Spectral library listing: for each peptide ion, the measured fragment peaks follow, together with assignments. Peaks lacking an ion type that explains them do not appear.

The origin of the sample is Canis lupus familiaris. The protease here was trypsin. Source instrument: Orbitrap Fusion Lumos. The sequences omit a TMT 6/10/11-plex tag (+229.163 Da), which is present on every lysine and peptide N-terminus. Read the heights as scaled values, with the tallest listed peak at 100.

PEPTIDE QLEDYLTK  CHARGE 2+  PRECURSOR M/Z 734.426
230.171 100 cleaved tag
330.234 17 a1
358.229 40 b1
376.276 36 y1
443.320 4 a2
471.314 18 b2
477.325 39 y2
572.362 5 a3
590.407 11 y3
600.357 13 b3
715.384 52 b4
753.471 32 y4
868.498 19 y5
878.447 23 b5
991.539 25 b6
997.541 16 y6
1092.581 12 b7
1110.620 29 y7
Est. probability: 0.99

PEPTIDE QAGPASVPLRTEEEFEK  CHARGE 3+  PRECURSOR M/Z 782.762
230.169 100 cleaved tag
330.233 25 a1
358.228 45 b1
376.275 34 y1
429.265 14 b2
486.288 18 b3
652.384 15 y3
741.410 25 b6
753.907 18 y10^2
840.479 22 b7
931.006 18 y14^2
1140.556 16 y7
1436.813 10 b12
1489.773 11 y10-NH3
1918.014 14 y15
1989.041 31 y16
Est. probability: 0.99

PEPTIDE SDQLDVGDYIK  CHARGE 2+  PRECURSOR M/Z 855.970
230.170 100 cleaved tag
358.265 10 y1-H2O
376.276 79 y1
432.229 55 b2
489.361 22 y2
532.292 12 a3
560.288 28 b3
652.424 48 y3
673.372 11 b4
788.400 96 b5
824.471 14 y5
887.463 14 b6
923.544 26 y6
944.495 13 b7
1038.573 18 y7
1059.518 62 b8
1151.643 12 y8
1222.585 24 b9
1335.668 14 b10
Est. probability: 0.99